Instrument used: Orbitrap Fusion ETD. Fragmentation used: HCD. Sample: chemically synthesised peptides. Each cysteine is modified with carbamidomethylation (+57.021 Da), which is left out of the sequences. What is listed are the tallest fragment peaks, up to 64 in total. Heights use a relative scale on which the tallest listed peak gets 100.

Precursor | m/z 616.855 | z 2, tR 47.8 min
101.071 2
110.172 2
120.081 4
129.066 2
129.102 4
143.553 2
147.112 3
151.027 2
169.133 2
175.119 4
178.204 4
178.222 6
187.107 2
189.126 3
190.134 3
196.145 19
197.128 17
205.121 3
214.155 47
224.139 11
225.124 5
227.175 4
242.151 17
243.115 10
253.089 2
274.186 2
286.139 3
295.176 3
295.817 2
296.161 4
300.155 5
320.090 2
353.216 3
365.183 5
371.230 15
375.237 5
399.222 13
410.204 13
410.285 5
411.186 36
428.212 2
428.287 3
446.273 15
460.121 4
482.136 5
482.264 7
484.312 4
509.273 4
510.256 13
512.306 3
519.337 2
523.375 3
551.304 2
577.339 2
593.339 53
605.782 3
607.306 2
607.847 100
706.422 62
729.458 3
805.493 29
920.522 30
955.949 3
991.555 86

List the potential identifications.
QIADVIFATVR, secure, 99%

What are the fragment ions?
175.119 = y(1); 274.186 = y(2); 375.237 = y(3); 446.273 = y(4); 593.339 = y(5); 706.422 = y(6); 805.493 = y(7); 920.522 = y(8); 991.555 = y(9); 242.151 = b(2); 428.212 = b(4); 224.139 = b(2)-H2O; 225.124 = b(2)-NH3; 295.176 = b(3)-H2O; 296.161 = b(3)-NH3; 410.204 = b(4)-H2O; 411.186 = b(4)-NH3; 509.273 = b(5)-H2O; 510.256 = b(5)-NH3; 101.071 = a(1); 214.155 = a(2); 607.847 = precursor-H2O(2+); 286.139 = internal ADV; 300.155 = internal IAD; 399.222 = internal IADV; 120.081 = immonium F

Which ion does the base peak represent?
The identity of the m/z 607.847 peak is precursor-H2O(2+): the whole peptide after loss of water.

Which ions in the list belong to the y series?
y1, y2, y3, y4, y5, y6, y7, y8 and y9.

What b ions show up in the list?
b2 and b4.

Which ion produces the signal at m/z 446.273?
m/z 446.273 is assigned as y(4), that is, the last 4 residues (ATVR), charge 1+.